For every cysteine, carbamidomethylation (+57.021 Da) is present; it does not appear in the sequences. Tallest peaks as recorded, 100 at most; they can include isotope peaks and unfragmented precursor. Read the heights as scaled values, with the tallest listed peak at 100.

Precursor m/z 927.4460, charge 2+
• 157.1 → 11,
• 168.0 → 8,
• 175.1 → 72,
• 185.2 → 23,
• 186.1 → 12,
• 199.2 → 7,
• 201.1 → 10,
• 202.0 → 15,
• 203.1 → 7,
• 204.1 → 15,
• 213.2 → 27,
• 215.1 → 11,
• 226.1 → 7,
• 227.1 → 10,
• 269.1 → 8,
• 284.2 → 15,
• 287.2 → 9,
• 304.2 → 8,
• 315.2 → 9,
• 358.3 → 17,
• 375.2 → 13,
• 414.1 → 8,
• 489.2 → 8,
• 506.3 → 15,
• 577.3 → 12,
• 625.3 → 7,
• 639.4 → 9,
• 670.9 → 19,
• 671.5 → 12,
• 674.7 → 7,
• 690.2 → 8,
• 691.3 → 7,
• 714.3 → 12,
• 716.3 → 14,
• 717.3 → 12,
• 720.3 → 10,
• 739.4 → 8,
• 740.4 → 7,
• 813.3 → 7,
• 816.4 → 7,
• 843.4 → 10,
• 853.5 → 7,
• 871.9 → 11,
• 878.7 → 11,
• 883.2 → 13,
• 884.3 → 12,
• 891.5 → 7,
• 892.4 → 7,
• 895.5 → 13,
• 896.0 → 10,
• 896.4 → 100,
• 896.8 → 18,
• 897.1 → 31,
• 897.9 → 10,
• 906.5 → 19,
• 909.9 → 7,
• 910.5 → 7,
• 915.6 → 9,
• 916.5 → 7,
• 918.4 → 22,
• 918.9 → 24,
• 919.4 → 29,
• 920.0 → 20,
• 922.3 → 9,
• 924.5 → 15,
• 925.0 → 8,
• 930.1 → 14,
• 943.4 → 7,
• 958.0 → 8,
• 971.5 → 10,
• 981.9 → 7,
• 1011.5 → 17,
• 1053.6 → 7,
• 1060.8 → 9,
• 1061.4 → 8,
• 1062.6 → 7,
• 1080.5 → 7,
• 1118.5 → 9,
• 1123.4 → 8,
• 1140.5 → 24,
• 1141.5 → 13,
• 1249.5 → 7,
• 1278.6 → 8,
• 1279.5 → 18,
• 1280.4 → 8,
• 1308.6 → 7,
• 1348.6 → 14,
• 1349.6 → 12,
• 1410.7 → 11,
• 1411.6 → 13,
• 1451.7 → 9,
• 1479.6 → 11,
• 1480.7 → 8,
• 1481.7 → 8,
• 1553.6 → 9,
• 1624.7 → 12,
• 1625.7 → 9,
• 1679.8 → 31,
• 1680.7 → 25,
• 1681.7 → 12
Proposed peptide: VLAE(+14.02)MREQYE(+14.02)AMAER
Match confidence: likely
Next best: VLAEMR(+14.02)EQYE(+14.02)AMAER - long shot
The site of the modification is ambiguous.
Protein: Keratin, type I cytoskeletal 13 (KRT13, P13646)
Location: 273-287
Protein's organism: Homo sapiens
Neutral mass: 1852.877 Da
Ion assignments (top candidate): 157.1 (y1-H2O) | 175.1 (y1) | 185.2 (a2) | 213.2 (b2) | 284.2 (b3) | 287.2 (y2-NH3) | 304.2 (y2) | 375.2 (y3) | 489.2 (y4-NH3) | 506.3 (y4) | 577.3 (y5) | 639.4 (b10^2) | 714.3 (b6) | 720.3 (y6) | 843.4 (b7) | 883.2 (y7) | 918.4 (prec-H2O^2) | 971.5 (b8) | 1011.5 (y8) | 1123.4 (y9-NH3) | 1140.5 (y9) | 1141.5 (y9 iso1) | 1249.5 (a10) | 1278.6 (y10-H2O) | 1279.5 (y10-NH3) | 1280.4 (y10-NH3 iso1) | 1348.6 (b11) | 1349.6 (b11 iso1) | 1451.7 (a12) | 1479.6 (b12) | 1480.7 (b12 iso1) | 1624.7 (y13-NH3) | 1625.7 (y13-NH3 iso1) | 1679.8 (b14) | 1680.7 (b14 iso1)

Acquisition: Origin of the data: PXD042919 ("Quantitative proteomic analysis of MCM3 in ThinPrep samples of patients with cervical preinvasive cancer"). Organism(s): Homo sapiens. The sample: material: cervical cytology cells (ThinPrep liquid-based sample); method: Orbitrap Fusion, DDA. Digested with trypsin. Expect fragment mass errors of up to 0.5 m/z.